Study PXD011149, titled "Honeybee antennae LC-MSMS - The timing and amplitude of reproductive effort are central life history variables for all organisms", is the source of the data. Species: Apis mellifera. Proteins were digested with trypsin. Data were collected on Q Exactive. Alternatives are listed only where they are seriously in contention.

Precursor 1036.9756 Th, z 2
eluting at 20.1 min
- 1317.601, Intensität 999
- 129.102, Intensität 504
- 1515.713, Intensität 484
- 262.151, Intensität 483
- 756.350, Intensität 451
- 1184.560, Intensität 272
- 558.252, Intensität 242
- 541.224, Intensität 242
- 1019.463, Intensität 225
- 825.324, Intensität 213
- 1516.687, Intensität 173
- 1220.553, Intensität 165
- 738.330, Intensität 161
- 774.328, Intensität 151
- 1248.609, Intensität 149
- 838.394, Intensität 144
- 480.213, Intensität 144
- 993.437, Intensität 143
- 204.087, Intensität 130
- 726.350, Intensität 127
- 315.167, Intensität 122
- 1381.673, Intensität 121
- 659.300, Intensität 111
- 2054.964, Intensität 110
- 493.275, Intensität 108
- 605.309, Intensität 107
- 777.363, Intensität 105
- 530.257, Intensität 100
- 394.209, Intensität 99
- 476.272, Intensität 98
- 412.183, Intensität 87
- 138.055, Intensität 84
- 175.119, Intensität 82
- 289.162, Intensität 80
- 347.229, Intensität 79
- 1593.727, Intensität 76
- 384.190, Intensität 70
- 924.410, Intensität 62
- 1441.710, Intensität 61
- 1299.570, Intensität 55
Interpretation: KADNEPTPPAQVSEESMKD [90%]
Chemical formula: C85H137N23O35S | Intensity explained: 55%
Assignments: 315.167 (b3) | 394.209 (internal PPAQ) | 412.183 (b4-NH3) | 480.213 (y4) | 493.275 (internal PPAQV) | 530.257 (a5) | 541.224 (b5-NH3) | 558.252 (b5) | 659.300 (y12++) | 738.330 (b7-H2O) | 756.350 (b7) | 825.324 (y7) | 924.410 (y8) | 1220.553 (y11) | 1248.609 (b12) | 1299.570 (y12-H2O) | 1317.601 (y12) | 1515.713 (y14) | 1593.727 (b15)